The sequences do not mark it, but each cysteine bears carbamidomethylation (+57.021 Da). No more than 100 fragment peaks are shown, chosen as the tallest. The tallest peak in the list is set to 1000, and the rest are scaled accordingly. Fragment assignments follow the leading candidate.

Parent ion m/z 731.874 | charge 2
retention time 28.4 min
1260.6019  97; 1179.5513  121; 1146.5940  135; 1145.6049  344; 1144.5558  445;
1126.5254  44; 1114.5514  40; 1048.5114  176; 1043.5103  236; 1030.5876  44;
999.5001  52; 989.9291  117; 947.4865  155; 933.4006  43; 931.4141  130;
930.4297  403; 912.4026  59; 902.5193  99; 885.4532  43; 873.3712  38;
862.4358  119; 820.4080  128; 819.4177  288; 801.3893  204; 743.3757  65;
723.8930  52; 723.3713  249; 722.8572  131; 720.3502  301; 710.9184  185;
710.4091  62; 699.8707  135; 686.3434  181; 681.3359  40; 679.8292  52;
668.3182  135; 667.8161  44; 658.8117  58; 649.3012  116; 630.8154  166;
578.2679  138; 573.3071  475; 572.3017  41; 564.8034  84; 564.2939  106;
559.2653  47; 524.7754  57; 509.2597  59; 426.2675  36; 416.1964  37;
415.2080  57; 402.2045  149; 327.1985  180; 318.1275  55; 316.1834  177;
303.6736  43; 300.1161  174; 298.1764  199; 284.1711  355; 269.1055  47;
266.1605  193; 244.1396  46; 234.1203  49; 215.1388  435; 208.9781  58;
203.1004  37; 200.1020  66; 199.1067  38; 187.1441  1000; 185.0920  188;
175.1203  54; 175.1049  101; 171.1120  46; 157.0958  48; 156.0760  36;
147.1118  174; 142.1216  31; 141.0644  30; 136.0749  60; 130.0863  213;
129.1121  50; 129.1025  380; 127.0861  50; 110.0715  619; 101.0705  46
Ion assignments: 147.1118 y1 +K, 284.1711 y2 +H, 415.2080 y3 +M, 578.2679 y4 +Y, 649.3012 y5 +A, 720.3502 y6 +A, 819.4177 y7 +V, 947.4865 y8 +K, 1145.6049 y10 +PT, 573.3071 y10^2, 630.8154 y11^2 +D, 681.3359 y12^2 +T, 203.1004 b2 +TT, 318.1275 b3 +D, 743.3757 b7, 885.4532 b9 +AA, 1048.5114 b10 +Y, 524.7754 b10^2, 1179.5513 b11 +M, 658.8117 b12^2 +H, 129.1025 y1-18, 130.0863 y1-17, 266.1605 y2-18, 564.2939 y10-18^2, 564.8034 y10-17^2, 185.0920 b2-18, 300.1161 b3-18, 175.1049 a2, 722.8572 prec-18^2, 723.3713 prec-17^2, 171.1120 int. VA, 199.1067 int. PT, 269.1055 int. MH, 327.1985 int. PTK, 426.2675 int. PTKV, 110.0715 H immonium, 136.0749 Y immonium
Leading candidate: TTDPTKVAAYMHK, probability 0.99
Mods: none | Chemical formula: C64H103N17O20S | Theoretical neutral mass: 1461.7286 Da | Explained intensity: 50% | Cleavages seen: 11 of 12 | Neutral mass: 1461.733 Da

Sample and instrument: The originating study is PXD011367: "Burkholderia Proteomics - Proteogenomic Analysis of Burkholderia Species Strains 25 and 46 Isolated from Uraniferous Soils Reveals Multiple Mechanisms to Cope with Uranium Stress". The specimen is from Burkholderia sp. H5.7(2011). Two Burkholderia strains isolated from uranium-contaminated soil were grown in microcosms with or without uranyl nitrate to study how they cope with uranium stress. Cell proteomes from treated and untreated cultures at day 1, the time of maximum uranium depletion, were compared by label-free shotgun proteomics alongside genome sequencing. Sample details: strain: SRS-46; genome: SAMN08567954; material: cells; treatment: uranyl nitrate; dose: 1000 µM uranium; time: 1 day; medium: 4 M medium with 0.04% yeast extract. Enzyme used for proteolysis: trypsin. What were the spectra measured on? Q Exactive.